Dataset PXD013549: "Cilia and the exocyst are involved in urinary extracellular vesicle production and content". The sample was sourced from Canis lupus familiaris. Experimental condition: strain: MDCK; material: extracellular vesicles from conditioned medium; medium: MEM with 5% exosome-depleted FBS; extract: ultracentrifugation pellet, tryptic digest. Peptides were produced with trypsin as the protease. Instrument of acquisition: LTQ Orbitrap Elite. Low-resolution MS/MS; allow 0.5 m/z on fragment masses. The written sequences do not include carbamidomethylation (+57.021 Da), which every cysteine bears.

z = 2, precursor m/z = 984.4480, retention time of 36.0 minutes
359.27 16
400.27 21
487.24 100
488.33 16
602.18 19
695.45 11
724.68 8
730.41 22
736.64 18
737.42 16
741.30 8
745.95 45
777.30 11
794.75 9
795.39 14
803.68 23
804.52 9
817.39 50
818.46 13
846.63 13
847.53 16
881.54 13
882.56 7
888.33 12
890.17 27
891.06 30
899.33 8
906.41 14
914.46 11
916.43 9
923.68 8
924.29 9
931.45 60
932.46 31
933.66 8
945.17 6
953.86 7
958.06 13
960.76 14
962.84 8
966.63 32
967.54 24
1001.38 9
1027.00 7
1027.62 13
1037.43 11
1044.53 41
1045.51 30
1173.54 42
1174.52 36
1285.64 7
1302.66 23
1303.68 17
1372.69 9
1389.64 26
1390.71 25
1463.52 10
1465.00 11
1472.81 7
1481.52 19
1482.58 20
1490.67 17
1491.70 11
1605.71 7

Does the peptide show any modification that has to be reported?
None to report.

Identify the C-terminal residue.
K (lysine).

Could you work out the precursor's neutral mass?
1966.881 Da, calculated as (m/z − 1.00728) × 2.

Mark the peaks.
m/z 487.24: y4
m/z 931.45: y8
m/z 817.39: y7
m/z 745.95: y13^2
m/z 1173.54: y10
m/z 1044.53: y9
m/z 1174.52: y10+i
m/z 932.46: y8+i
m/z 1045.51: y9+i
m/z 1389.64: y12
m/z 1390.71: y12+i
m/z 1302.66: y11
m/z 730.41: y6
m/z 400.27: y3
m/z 1482.58: b14+i
m/z 602.18: y5
m/z 1481.52: b14
m/z 1490.67: y13
m/z 1303.68: y11+i
m/z 488.33: y4+i
m/z 795.39: b8
m/z 818.46: y7+i
m/z 881.54: y16-H2O^2
m/z 914.46: y8-NH3
m/z 777.30: b8-H2O
m/z 1491.70: y13+i
m/z 695.45: y12^2
m/z 1037.43: b10
m/z 1463.52: b14-H2O
m/z 924.29: b9
m/z 1372.69: y12-NH3
m/z 1472.81: y13-H2O
m/z 1285.64: y11-NH3
m/z 1605.71: y14

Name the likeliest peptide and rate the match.
STSSDTSEELNSQDSPRK
Match confidence: 0.99

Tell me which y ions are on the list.
y3, y4, y5, y6, y7, y8, y9, y10, y11, y12, y13 and y14.

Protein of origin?
Na(+)/H(+) exchange regulatory cofactor NHE-RF (NHERF1, A0A8P0SA85), residues 295 to 312 (shared; other genes: 1).

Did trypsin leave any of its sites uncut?
1, on the C-terminal side of R17.